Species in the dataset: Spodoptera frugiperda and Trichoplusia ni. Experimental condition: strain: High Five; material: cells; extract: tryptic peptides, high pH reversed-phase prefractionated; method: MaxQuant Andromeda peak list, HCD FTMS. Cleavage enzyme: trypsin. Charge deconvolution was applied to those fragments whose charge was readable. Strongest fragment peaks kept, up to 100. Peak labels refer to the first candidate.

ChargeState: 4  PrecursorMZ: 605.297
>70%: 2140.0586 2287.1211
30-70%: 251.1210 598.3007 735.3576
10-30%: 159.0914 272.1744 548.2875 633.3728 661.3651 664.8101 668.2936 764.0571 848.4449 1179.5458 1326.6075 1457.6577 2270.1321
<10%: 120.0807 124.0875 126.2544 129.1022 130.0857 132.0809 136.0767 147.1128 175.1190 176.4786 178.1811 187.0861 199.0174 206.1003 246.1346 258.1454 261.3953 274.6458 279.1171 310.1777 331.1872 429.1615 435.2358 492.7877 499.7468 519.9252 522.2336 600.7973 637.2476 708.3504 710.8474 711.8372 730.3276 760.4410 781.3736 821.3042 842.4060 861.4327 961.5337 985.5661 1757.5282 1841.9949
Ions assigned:
- y17, 2140.0586
- y18, 2287.1211
- y5, 735.3576
- y4, 598.3007
- a2, 251.1210
- b12, 1457.6577
- y6, 848.4449
- y18-17, 2270.1321
- b11(2+), 664.8101
- y2, 272.1744
- y7, 961.5337
- y3, 435.2358
- b14(2+), 842.4060
- b7, 861.4327
- b8(2+), 499.7468
- y12(3+), 519.9252
- y11(2+), 710.8474
- b6-18, 730.3276
- parent-18(4+), 600.7973
- y1, 175.1190
- b2, 279.1171
- immonium Y, 136.0767
- immonium F, 120.0807
Top candidate: MFSERPLHSNEEIIHYYPR
Confidence in the match: 99%
PTMs: none
Calculated monoisotopic mass: 2417.1586 Da